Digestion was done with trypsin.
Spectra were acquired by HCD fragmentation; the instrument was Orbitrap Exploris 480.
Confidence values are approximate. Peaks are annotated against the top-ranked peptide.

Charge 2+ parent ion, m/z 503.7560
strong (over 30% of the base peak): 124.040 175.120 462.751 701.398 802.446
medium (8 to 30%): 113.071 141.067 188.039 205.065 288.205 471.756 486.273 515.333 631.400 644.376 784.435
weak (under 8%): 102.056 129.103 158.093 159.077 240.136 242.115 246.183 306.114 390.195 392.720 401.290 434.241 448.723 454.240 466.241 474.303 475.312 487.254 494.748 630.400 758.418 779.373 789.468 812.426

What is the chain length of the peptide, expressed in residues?
Number of residues: 9.

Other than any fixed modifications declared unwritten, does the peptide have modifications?
Yes, it has oxidation on M2.

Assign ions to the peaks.
175.120 [y1 +R], 288.205 [y2 +L], 401.290 [y3 +L], 515.333 [y4 +N], 644.376 [y5 +E], 701.398 [y6 +G], 802.446 [y7 +T], 205.065 [b2 +GM[Oxidation]], 306.114 [b3 +T], 158.093 [y1-NH3], 784.435 [y7-H2O], 392.720 [y7-H2O²⁺], 466.241 [y8-H2O²⁺], 141.067 [b2-CH4SO], 242.115 [b3-CH4SO], 471.756 [prec-CH4SO²⁺], 494.748 [prec-H2O²⁺], 159.077 [TG internal], 102.056 [imm E]

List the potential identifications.
GM[Oxidation]TGENLLR [99%]

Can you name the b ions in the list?
b2 and b3.

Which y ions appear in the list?
y1, y2, y3, y4, y5, y6 and y7.

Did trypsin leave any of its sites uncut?
No.